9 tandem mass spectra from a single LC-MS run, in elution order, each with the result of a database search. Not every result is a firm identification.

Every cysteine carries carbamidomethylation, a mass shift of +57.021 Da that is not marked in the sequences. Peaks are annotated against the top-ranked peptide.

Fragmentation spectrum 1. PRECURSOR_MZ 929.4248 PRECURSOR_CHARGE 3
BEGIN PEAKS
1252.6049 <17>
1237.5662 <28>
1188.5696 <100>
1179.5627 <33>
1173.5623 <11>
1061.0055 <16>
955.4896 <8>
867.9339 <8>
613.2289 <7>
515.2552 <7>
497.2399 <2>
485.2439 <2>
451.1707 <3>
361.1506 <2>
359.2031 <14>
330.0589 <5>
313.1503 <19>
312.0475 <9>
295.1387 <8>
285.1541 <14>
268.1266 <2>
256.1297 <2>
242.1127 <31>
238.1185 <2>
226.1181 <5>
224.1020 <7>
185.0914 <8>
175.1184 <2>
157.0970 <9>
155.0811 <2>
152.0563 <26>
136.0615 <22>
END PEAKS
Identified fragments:
175.12: y1 +R
359.20: y3 +PS
613.23: y5 +SS(ph)
185.09: b2 +SP
242.11: b3 +G
313.15: b4 +A
515.26: y5-H3PO4
867.93: y17-H3PO4^2
1061.01: y21-H3PO4^2
1188.57: y24-H3PO4^2
1252.60: y26-H3PO4^2
224.10: b3-H2O
295.14: b4-H2O
157.10: a2
285.15: a4
155.08: internal PG
226.12: internal PGA
238.12: internal APS-H2O
256.13: internal APS
Candidate: SPGAPSAGEAEARPSPSTTPLPDSS(ph)PSR
Confidence: 0.60
Other candidates: SPGAPSAGEAEARPSPSTTPLPDS(ph)SPSR (0.10); SPGAPSAGEAEARPSPSTT(ph)PLPDSSPSR (0.05); SPGAPSAGEAEARPS(ph)PSTTPLPDSSPSR (0.05)
The doubt is over which residue is modified.
From protein: NHS-like protein 1 (NHSL1, Q5SYE7)
Location: 1167-1194

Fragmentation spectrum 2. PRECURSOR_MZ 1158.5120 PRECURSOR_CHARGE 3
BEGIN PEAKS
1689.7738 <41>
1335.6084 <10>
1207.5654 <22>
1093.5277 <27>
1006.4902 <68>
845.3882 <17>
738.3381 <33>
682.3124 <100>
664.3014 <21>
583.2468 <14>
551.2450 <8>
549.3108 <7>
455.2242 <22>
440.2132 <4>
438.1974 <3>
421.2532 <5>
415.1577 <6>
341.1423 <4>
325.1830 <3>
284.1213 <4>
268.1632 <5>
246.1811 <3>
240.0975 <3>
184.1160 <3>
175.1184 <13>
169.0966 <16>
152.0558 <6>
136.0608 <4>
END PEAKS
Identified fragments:
175.12: y1 +R
421.25: y3 +FV
549.31: y4 +Q
455.22: y8^2
1006.49: y9 +P
1093.53: y10 +S
1207.57: y11 +N
1335.61: y12 +Q
1689.77: y15 +PEQ
845.39: y15^2
415.16: b5
583.25: b7 +PA
682.31: b8 +V
664.30: b8-H2O
169.10: internal PA
268.16: internal PAV
284.12: internal DPA
341.14: internal GDPA
Candidate: GGQGDPAVPTQQPADPST(ph)PEQQNSPSGSEQFVR
Confidence: 0.35
Other candidates: GGQGDPAVPTQQPADPS(ph)TPEQQNSPSGSEQFVR (0.35); GGQGDPAVPT(ph)QQPADPSTPEQQNSPSGSEQFVR (0.20)
The doubt is over which residue is modified.
From protein: Zinc finger protein 185 (ZNF185, O15231)
Location: 496-528

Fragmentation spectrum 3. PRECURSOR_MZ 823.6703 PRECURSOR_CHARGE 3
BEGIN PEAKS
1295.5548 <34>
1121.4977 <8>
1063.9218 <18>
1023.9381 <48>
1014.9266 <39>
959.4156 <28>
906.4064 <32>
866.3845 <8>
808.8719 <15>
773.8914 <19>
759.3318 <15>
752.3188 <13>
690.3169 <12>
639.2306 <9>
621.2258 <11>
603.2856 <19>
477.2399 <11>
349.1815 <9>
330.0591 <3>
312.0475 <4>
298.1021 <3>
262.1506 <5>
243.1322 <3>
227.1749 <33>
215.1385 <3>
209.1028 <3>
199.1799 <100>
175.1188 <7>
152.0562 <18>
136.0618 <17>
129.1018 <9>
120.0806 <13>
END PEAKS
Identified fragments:
175.12: y1 +R
262.15: y2 +S
349.18: y3 +S
477.24: y4 +Q
227.17: b2 +LL
603.29: y6-H3PO4
690.32: y7-H3PO4
199.18: a2
120.08: immonium F
Candidate: LLEGEDAHLSSSQFS(ph)SGS(ph)QSSR
Confidence: 0.20
Other candidates: LLEGEDAHLS(ph)SSQFSSGS(ph)QSSR (0.20); LLEGEDAHLSSS(ph)QFSSGS(ph)QSSR (0.20); LLEGEDAHLSS(ph)SQFSSGS(ph)QSSR (0.15)
The doubt is over which residue is modified.

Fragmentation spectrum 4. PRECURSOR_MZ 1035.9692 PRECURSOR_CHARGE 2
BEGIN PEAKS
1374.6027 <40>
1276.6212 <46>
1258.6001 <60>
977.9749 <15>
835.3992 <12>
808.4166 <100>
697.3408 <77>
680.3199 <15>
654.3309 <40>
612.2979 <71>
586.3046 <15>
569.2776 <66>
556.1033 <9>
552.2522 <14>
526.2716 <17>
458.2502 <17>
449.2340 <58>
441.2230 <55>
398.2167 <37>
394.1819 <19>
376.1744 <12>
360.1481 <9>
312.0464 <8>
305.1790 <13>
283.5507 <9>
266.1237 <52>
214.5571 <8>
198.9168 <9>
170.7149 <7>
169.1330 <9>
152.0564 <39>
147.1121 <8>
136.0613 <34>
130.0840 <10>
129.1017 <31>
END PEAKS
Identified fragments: -
Candidate: no confident match

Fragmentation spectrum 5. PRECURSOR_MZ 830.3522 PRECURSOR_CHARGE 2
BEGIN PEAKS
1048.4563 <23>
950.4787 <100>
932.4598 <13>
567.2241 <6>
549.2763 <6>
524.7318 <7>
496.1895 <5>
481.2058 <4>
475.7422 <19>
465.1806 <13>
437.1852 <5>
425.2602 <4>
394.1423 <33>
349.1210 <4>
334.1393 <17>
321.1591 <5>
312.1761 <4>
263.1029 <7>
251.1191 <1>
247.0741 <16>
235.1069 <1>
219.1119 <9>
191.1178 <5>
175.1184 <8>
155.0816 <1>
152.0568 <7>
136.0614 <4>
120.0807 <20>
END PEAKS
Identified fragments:
175.12: y1 +R
312.18: y2 +H
425.26: y3 +L
1048.46: y9
524.73: y9^2
247.07: b2 +MD
394.14: b3 +F
465.18: b4 +A
950.48: y9-H3PO4
475.74: y9-H3PO4^2
549.28: y10-H3PO4^2
437.19: a4
155.08: internal PG
191.12: internal FA-CO
219.11: internal FA
235.11: internal DF-CO
263.10: internal DF
334.14: internal DFA
481.21: internal DFAF
120.08: immonium F
Candidate: MDFAFPGSTNS(ph)LHR
Confidence: 0.40
Other candidates: MDFAFPGS(ph)TNSLHR (0.35); MDFAFPGST(ph)NSLHR (0.25)
The doubt is over which residue is modified.
From protein: Integrin beta-4 (ITGB4, P16144)
Location: 1447-1460

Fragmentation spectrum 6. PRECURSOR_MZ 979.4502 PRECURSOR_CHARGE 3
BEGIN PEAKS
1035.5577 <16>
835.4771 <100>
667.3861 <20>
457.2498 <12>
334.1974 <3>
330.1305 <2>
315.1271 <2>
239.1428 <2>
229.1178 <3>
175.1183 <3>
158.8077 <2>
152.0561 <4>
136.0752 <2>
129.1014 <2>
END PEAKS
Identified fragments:
175.12: y1 +R
457.25: y4 +GPQ
667.39: y6 +PL
334.20: y6^2
835.48: y8 +PA
1035.56: y10 +AE
229.12: internal EV
330.13: internal EEA
136.08: immonium Y
Candidate: SYS(ph)EPEKMNEVGIVEEAEPAPLGPQR
Confidence: 0.25
Other candidates: S(ph)YSEPEKMNEVGIVEEAEPAPLGPQR (0.20); SY(ph)SEPEKMNEVGIVEEAEPAPLGPQR (0.10)
The doubt is over which residue is modified.

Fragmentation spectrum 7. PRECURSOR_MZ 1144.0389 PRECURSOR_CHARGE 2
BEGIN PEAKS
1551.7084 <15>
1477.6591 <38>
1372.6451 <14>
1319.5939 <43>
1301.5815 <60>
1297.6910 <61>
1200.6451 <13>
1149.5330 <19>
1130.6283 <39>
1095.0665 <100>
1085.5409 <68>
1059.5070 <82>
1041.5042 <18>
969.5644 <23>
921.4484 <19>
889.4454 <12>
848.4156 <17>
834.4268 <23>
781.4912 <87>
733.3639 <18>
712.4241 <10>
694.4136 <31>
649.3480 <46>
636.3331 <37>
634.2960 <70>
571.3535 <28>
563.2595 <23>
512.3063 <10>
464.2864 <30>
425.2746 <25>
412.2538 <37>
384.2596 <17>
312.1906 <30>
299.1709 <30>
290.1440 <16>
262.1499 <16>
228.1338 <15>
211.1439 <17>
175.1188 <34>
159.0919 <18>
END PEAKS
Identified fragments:
175.12: y1 +R
290.14: y2 +D
563.26: y4 +CI
634.30: y5 +A
733.36: y6 +V
921.45: y8 +ST
1149.53: y10 +NN
312.19: b3 +TPL
425.27: b4 +L
512.31: b5 +S
712.42: b7 +SL
1319.59: y12-H3PO4
1477.66: y14-H3PO4
694.41: b7-H2O
Candidate: TPLLSSLSATS(ph)NNSTVACIDR
Confidence: 0.80
Other candidates: TPLLSSLSAT(ph)SNNSTVACIDR (0.15)
The doubt is over which residue is modified.
From protein: Epidermal growth factor receptor (EGFR, P00533)
Location: 1032-1052

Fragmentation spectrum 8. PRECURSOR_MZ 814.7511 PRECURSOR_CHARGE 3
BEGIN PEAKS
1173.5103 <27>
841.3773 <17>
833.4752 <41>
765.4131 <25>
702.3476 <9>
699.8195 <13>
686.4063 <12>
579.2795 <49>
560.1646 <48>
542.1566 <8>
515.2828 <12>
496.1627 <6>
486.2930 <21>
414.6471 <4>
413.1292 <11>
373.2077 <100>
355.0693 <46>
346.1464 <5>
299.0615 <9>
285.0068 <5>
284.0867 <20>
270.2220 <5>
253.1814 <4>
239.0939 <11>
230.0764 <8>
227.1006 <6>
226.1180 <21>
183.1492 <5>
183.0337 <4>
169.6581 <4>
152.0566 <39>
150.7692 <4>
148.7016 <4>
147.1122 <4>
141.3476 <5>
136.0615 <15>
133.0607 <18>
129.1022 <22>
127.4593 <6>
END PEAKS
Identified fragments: -
Candidate: no peptide assigned

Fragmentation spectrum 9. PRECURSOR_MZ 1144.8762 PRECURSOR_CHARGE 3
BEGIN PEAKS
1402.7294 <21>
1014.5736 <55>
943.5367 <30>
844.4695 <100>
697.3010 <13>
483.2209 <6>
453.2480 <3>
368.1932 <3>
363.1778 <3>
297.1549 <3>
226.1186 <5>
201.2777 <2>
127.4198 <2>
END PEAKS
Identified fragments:
363.18: y3 +GMR
844.47: y8
943.54: y9 +V
1014.57: y10 +A
1402.73: y14
697.30: b7-H3PO4
226.12: internal PQ
297.15: internal PQA
368.19: internal PQAA
453.25: internal PQVQ
483.22: internal PQAAD
Candidate: SCSPS(ph)PVSPQVQPQAADTISDSVAVPASLLGMR
Confidence: 0.20
Other candidates: SCS(ph)PSPVSPQVQPQAADTISDSVAVPASLLGMR (0.20); S(ph)CSPSPVSPQVQPQAADTISDSVAVPASLLGMR (0.10); SCSPSPVS(ph)PQVQPQAADTISDSVAVPASLLGMR (0.05)
The doubt is over which residue is modified.

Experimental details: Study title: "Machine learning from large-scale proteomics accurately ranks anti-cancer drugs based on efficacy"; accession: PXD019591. In terms of species, the sample is from Homo sapiens. Experimental condition: material: cancer cell line. The enzyme used for digestion was trypsin. Recorded on Q Exactive Plus.